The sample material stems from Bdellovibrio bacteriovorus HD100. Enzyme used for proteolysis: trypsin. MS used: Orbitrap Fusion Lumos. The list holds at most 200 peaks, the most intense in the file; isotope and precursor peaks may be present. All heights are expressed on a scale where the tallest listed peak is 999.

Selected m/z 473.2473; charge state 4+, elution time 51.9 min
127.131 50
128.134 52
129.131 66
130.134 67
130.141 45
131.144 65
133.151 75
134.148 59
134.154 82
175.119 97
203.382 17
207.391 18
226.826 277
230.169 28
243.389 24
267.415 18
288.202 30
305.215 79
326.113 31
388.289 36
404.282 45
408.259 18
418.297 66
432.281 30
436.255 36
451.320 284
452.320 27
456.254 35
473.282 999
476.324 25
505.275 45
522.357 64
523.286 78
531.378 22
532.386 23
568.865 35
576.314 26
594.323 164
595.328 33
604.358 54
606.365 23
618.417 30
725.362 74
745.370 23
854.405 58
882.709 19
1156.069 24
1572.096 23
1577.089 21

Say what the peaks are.
y1 at 451.320; y2 at 522.357; b1 at 436.255; b2 at 523.286; b3 at 594.323; b4 at 725.362; b5 at 854.405; b2-H2O at 505.275; b3-H2O at 576.314; a1 at 408.259; intact tag at 305.215; reporter ion at 127.131; reporter ion at 128.134; reporter ion at 129.131; reporter ion at 130.134; reporter ion at 130.141; reporter ion at 131.144; reporter ion at 133.151; reporter ion at 134.148; reporter ion at 134.154; y1 13C at 452.320; b3 13C at 595.328

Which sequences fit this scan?
(+304.21)-MSAMENATNNAK(+304.21) (99%)